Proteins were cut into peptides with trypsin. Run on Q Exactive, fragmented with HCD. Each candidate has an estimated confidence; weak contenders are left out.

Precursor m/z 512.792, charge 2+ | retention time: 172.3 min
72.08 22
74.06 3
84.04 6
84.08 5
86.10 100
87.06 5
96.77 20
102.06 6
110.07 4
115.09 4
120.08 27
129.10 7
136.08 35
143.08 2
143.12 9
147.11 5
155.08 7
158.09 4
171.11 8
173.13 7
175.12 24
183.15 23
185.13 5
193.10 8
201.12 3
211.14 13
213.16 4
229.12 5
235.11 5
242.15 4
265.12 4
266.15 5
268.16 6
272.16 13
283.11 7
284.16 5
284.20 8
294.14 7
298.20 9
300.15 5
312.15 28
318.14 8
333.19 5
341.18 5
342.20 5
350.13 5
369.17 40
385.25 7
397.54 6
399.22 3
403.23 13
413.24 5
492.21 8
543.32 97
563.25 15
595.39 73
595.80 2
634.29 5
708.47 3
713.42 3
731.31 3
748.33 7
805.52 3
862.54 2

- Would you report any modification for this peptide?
  Yes. Modification entry: cyclisation to pyroglutamate on the N-terminus.

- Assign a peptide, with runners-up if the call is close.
  [Gln->pyro-Glu]-QSLGLPLTGR
Reliability: 95%

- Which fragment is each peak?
  74.06 immonium T, 84.04 a1, 86.10 immonium L/I, 143.12 int LG-CO, 158.09 y1-NH3, 171.11 int LG, 173.13 int SL-CO, 175.12 y1, 183.15 int LP-CO, 201.12 int SL, 211.14 int LP, 268.16 int GLP, 272.16 y5^2+, 284.16 a3, 284.20 int LGL, 294.14 b3-H2O, 312.15 b3, 333.19 y3, 341.18 a4, 369.17 b4, 543.32 y5, 713.42 y7
Likely interfering peptide: YGPLPLPLR/2 at m/z 513.31, with 318.14 b3, 595.39 y5, 708.47 y6, 862.54 y8